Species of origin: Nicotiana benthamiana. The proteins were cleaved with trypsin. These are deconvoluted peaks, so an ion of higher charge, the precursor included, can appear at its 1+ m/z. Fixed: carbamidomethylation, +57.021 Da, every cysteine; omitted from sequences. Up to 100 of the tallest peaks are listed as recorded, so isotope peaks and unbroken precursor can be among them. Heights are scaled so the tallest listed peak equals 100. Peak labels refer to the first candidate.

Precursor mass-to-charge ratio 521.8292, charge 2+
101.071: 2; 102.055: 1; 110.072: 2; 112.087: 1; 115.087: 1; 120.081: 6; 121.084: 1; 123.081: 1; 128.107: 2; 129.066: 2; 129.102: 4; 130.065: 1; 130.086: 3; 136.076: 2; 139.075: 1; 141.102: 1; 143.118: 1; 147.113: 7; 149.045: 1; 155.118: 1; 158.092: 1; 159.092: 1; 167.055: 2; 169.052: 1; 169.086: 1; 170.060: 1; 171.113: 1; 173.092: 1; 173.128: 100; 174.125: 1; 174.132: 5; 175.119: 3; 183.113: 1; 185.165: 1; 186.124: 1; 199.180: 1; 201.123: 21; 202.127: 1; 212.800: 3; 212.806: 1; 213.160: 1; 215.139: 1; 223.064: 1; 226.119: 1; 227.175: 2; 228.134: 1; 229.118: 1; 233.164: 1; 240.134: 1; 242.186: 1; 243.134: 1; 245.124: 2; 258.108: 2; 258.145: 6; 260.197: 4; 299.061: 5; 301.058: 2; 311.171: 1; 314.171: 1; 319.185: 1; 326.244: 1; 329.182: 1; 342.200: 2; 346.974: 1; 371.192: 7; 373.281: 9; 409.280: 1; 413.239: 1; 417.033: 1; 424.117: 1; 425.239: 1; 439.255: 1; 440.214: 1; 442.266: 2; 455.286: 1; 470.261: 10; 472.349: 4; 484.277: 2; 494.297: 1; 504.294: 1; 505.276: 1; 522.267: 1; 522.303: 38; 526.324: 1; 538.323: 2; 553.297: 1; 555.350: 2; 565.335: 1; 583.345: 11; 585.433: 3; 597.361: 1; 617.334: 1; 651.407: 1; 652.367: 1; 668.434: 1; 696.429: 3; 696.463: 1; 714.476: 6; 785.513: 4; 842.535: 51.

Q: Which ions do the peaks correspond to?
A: y1 = 147.113, y2 = 260.197, y3 = 373.281, y4 = 472.349, y5 = 585.433, y6 = 714.476, y7 = 785.513, y8 = 842.535, b2 = 201.123, b3 = 258.145, b4 = 329.182, y1-H2O = 129.102, y1-NH3 = 130.086, y2-H2O = 242.186, y6-H2O = 696.463, b2-H2O = 183.113, b3-H2O = 240.134, b4-H2O = 311.171, b5-H2O = 440.214, b6-H2O = 553.297, b7-H2O = 652.367, a2 = 173.128, int GA-CO = 101.071, int GA = 129.066, int LG-CO = 143.118, int LG = 171.113, int LV-CO = 185.165, int LI-CO = 199.180, int LV = 213.160, int EL-CO = 215.139, int LI = 227.175, int EL = 243.134, int GAE = 258.108, int AEL = 314.171, int LVL = 326.244, int ELV = 342.200, int LGAE = 371.192, int AELV = 413.239, int ELVL = 455.286, Imm-E = 102.055, a2 iso1 = 174.132, b2 iso1 = 202.127

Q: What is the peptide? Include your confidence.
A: SLGAELVLIK (prob. 99%)